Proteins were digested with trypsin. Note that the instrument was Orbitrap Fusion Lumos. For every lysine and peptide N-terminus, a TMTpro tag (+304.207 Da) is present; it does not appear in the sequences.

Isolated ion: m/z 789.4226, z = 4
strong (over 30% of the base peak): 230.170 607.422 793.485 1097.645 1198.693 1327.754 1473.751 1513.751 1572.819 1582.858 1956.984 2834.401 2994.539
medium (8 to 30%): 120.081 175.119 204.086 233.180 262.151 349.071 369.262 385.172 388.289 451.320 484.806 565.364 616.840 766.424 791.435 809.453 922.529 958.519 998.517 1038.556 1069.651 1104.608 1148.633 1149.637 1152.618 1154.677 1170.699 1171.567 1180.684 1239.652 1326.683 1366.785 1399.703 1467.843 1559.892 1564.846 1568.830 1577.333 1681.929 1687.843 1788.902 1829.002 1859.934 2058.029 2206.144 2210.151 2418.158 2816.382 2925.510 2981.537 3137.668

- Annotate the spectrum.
  Imm-F: 120.081
y1: 175.119
b1²⁺: 369.262
int(PATD): 385.172
b4²⁺: 484.806
y2: 607.422
y4: 793.485
y5: 922.529
b13²⁺: 958.519
a5: 1069.651
b5: 1097.645
y7: 1152.618
a6: 1170.699
b6-H2O: 1180.684
b6: 1198.693
y8: 1239.652
y9: 1326.683
b8: 1366.785
b9: 1467.843
y10: 1473.751
b10-H2O: 1564.846
y11: 1572.819
b10: 1582.858
b11: 1681.929
y12: 1687.843
y13: 1788.902
b12: 1829.002
y14: 1859.934
y15: 1956.984
y16: 2058.029
y20: 2418.158

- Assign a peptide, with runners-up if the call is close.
  KGSSETPATDVFSSTEEGEKR (confident)

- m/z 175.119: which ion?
  Identity of m/z 175.119: y1 - the last residue (R), charge 1+.

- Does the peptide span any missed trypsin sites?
  2 skipped, after K1 and K20.

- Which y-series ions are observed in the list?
  y1, y2, y4, y5, y7, y8, y9, y10, y11, y12, y13, y14, y15, y16 and y20.